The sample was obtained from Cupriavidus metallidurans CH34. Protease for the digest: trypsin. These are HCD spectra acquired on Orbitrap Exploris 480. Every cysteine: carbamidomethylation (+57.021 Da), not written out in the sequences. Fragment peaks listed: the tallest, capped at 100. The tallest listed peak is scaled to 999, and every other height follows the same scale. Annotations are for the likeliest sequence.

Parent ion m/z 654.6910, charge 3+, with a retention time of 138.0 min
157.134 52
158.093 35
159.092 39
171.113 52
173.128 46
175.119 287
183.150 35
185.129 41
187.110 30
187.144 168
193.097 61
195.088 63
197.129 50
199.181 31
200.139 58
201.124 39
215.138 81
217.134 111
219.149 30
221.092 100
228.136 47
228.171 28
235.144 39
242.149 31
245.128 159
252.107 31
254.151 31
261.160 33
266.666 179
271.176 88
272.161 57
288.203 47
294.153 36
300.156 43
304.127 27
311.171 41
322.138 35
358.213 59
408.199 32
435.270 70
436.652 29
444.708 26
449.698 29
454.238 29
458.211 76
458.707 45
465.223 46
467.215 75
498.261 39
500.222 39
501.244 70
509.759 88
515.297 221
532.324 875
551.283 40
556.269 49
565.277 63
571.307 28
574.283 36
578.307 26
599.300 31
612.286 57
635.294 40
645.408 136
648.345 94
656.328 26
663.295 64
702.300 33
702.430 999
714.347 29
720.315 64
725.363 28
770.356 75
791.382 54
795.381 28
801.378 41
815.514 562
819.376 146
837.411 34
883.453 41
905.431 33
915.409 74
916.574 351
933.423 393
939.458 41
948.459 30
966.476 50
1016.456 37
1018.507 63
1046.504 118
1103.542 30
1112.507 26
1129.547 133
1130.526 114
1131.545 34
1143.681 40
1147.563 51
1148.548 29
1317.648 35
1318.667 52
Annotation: y1 at 175.119 | y2 at 288.203 | y3 at 435.270 | y4 at 532.324 | y4++ at 266.666 | y5 at 645.408 | y6 at 702.430 | y7 at 815.514 | y8 at 916.574 | y10 at 1143.681 | b2 at 221.092 | b3 at 322.138 | b6 at 663.295 | b7 at 720.315 | b8 at 819.376 | b9 at 933.423 | b9++ at 467.215 | b10 at 1046.504 | b11 at 1147.563 | b11++ at 574.283 | b13 at 1317.648 | y1-NH3 at 158.093 | y2-NH3 at 271.176 | y4-NH3 at 515.297 | b3-H2O at 304.127 | b7-H2O at 702.300 | b8-H2O at 801.378 | b9-H2O at 915.409 | b9-H2O++ at 458.211 | b9-NH3++ at 458.707 | b11-H2O at 1129.547 | b11-NH3 at 1130.526 | b11-H2O++ at 565.277 | a2 at 193.097 | a6 at 635.294 | a8 at 791.382 | a9 at 905.431 | a10 at 1018.507 | int(LG) at 171.113 | int(IT-CO) at 187.144 | int(GH) at 195.088 | int(IT-H2O) at 197.129 | int(NI-CO) at 200.139 | int(IT) at 215.138 | int(PF-CO) at 217.134 | int(NI) at 228.136 | int(PF) at 245.128 | int(GHG) at 252.107 | int(TLG-H2O) at 254.151 | int(FI) at 261.160 | int(TLG) at 272.161 | int(LPF) at 358.213 | int(HGVN) at 408.199
Rank 1: YGTFGHGVNITLGLPFIR
Confidence: near certain
Calculated mass: 1961.0523 Da; Precursor error: -0.6 ppm; Intensity explained: 79%; Cleavages seen: 14 of 17; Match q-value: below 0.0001; Protein match: 4-hydroxythreonine-4-phosphate dehydrogenase (pdxA, Q1LRA2); Protein's organism: Cupriavidus metallidurans; Observed mass: 1961.051 Da